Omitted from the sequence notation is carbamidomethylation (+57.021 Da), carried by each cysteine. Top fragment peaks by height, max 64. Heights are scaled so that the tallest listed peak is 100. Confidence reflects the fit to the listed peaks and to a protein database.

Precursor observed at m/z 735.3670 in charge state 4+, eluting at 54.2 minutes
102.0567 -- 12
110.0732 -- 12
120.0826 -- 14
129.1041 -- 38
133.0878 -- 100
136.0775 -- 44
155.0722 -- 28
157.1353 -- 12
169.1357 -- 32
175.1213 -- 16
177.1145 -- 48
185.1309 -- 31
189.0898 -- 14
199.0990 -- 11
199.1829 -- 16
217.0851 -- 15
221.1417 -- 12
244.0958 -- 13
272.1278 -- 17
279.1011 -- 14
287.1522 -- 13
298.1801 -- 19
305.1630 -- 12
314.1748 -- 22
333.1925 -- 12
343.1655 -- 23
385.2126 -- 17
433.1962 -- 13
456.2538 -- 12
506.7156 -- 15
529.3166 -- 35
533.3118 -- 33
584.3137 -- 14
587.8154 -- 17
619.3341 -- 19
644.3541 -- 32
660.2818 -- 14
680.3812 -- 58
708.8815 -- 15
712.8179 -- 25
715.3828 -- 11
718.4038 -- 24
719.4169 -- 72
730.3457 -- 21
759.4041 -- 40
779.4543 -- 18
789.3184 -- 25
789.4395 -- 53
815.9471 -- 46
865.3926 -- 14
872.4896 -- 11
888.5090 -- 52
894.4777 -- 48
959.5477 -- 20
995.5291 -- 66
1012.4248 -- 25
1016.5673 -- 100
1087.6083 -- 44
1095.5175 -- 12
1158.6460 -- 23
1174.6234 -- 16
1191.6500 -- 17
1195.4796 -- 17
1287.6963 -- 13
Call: SHYSNAEYDQLLTEIGTTSLADPEKR, probability 90%
Mods: none
Elemental formula: C126H196N34O47
Theoretical neutral mass: 2937.3992 Da
Intensity explained: 21%
Bond coverage: 10 of 25
Source protein: Peptide ABC transporter substrate-binding protein (RAK27_15790, A0AAW9JWV7)
Residues: 482-507
Protein's organism: Carnobacterium maltaromaticum
Observed mass: 2937.439 Da
Stretches of unproven order: S1-A6, E7-Q10, G16-L20, A21-D22, P23-K25
Ions assigned:
  102.0567 imm. E
  110.0732 imm. H
  136.0775 imm. Y
  175.1213 y(1)
  529.3166 y(4)
  587.8154 y(11)^2+
  644.3541 y(12)^2+
  660.2818 b(6)
  708.8815 y(13)^2+
  715.3828 y(6)
  759.4041 y(14)^2+
  815.9471 y(15)^2+
  872.4896 y(16)^2+
  1174.6234 y(11)
  1195.4796 b(10)
  1287.6963 y(12)

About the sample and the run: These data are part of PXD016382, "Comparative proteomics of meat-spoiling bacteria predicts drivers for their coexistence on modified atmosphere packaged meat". Experimental condition: material: bacterial cells; medium: meat simulation medium; time: exponential growth phase. The peptides result from digestion with trypsin. The measurements used Q Exactive HF-X as the mass spectrometer and HCD for fragmentation.